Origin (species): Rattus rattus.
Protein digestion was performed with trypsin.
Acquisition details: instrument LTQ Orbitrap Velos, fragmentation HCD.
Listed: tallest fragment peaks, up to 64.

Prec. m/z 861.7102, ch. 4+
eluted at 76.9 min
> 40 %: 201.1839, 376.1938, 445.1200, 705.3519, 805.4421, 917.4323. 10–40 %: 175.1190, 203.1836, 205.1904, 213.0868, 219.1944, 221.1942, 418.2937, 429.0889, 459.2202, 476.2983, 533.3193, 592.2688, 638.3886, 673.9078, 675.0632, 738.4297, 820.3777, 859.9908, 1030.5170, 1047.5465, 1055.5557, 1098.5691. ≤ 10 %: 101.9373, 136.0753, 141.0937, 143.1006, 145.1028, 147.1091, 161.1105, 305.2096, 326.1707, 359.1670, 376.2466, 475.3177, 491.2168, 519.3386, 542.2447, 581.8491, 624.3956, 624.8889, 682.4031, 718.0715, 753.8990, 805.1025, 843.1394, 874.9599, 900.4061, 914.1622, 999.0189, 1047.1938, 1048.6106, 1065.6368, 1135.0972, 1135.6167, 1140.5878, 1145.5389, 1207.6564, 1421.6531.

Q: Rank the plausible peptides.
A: [+304.2054]-LTYLRNPLAEK[+304.2054]DEFDIPDLTDNSR, 0.99

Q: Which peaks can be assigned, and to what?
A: 136.0753 Y immonium | 175.1190 y1 | 213.0868 PD internal | 305.2096 tag ion | 326.1707 DIP internal | 359.1670 y3-NH3 | 376.1938 y3 | 418.2937 b1 | 459.2202 y8²⁺ | 476.2983 b5²⁺ | 491.2168 y4 | 519.3386 b2 | 533.3193 b6²⁺ | 542.2447 PDLTD internal | 581.8491 b7²⁺ | 592.2688 y5 | 638.3886 b8²⁺ | 673.9078 b9²⁺ | 675.0632 b12³⁺ | 682.4031 b3 | 705.3519 y6 | 718.0715 b13³⁺ | 738.4297 b10²⁺ | 805.4421 b15³⁺ | 820.3777 y7 | 843.1394 b16³⁺ | 900.4061 y8-NH3 | 917.4323 y8 | 1030.5170 y9 | 1048.6106 b6-NH3 | 1065.6368 b6 | 1145.5389 y10 | 1207.6564 b15²⁺ | 1421.6531 y12

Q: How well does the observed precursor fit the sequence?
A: That is an error of -2.2 ppm, since the calculated m/z is 861.7121.

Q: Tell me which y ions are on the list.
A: y1, y3, y4, y5, y6, y7, y8, y9, y10 and y12.

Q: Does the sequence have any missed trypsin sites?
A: After R5 and K11; 2 in total.

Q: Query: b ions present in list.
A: b1, b2, b3, b5, b6, b7, b8, b9, b10, b12, b13, b15 and b16.